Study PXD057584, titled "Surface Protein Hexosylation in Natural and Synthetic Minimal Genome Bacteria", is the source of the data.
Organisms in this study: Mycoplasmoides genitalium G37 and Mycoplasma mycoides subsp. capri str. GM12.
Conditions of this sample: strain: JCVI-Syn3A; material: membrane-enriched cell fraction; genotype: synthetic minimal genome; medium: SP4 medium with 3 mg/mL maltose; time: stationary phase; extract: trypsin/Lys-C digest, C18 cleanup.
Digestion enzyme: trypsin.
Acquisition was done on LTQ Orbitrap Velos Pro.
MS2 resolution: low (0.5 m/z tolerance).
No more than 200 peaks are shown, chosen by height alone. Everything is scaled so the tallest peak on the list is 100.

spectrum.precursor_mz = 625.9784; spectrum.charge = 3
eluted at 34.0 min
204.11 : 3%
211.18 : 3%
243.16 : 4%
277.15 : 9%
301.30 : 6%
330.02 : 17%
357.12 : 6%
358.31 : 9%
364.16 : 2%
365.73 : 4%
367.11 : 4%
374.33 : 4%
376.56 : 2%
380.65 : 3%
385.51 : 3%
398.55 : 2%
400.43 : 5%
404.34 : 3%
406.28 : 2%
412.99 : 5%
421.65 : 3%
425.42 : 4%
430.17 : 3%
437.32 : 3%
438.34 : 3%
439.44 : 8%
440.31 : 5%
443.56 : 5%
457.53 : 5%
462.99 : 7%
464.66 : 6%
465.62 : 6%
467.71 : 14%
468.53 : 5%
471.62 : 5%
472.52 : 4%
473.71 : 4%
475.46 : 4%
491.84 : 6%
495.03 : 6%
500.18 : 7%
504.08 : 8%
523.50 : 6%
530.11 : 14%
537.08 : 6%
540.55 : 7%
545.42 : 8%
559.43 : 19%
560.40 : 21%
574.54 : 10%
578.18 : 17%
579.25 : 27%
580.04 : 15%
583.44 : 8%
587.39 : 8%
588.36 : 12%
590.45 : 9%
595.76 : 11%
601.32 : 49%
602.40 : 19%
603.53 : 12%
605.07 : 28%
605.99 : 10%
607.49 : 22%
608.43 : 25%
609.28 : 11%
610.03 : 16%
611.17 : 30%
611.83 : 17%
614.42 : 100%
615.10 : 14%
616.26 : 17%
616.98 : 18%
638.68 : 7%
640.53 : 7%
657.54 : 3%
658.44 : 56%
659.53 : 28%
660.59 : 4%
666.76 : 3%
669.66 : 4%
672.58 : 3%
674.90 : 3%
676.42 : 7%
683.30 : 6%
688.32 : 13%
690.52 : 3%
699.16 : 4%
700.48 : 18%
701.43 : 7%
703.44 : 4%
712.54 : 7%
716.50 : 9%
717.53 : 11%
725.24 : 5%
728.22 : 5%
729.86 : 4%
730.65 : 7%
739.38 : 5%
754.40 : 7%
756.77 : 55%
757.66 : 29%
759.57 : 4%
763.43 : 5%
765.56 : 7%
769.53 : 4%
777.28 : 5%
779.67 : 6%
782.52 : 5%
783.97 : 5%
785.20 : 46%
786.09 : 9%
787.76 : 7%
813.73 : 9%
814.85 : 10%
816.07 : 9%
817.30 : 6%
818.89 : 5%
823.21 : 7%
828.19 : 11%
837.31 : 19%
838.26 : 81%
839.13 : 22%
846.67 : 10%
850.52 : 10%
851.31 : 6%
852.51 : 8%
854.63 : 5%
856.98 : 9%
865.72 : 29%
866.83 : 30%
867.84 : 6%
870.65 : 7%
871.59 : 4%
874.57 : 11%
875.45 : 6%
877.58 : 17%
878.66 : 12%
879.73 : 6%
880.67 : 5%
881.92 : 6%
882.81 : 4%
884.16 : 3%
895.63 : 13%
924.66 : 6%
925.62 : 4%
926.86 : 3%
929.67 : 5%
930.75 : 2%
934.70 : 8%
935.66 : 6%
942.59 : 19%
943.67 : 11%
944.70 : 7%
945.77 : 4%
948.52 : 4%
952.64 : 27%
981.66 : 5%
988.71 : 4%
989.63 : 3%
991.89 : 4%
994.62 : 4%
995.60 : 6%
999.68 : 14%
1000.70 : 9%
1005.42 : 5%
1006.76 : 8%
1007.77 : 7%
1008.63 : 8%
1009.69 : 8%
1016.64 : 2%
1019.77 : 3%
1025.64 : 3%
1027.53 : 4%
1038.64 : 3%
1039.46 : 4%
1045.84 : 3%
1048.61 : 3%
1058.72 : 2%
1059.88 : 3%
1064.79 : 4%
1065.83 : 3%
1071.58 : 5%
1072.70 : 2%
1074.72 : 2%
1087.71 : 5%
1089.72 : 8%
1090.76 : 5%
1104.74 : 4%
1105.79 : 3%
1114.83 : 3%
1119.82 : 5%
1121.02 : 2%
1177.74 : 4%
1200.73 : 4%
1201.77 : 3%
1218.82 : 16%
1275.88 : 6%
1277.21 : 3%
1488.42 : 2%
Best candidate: (+57.02)-GSYGHVVIEFEPNKDK
Posterior probability: 55%
Also possible: GSYGH(+57.02)VVIEFEPNKDK (15%)
Too few site-determining ions to place the modification firmly.
Labelled peaks, assuming the first:
m/z 838.26: y14^2
m/z 658.44: b6
m/z 756.77: y13^2
m/z 601.32: y5
m/z 865.72: b15^2
m/z 560.40: y9^2
m/z 602.40: y5 13C
m/z 559.43: b5
m/z 877.58: y7
m/z 330.02: b6^2
m/z 610.03: y10^2
m/z 1218.82: y10
m/z 999.68: b9
m/z 588.36: y15^3
m/z 1000.70: b9 13C
m/z 439.44: y7^2
m/z 870.65: b8
m/z 1275.88: b11
m/z 871.59: b8 13C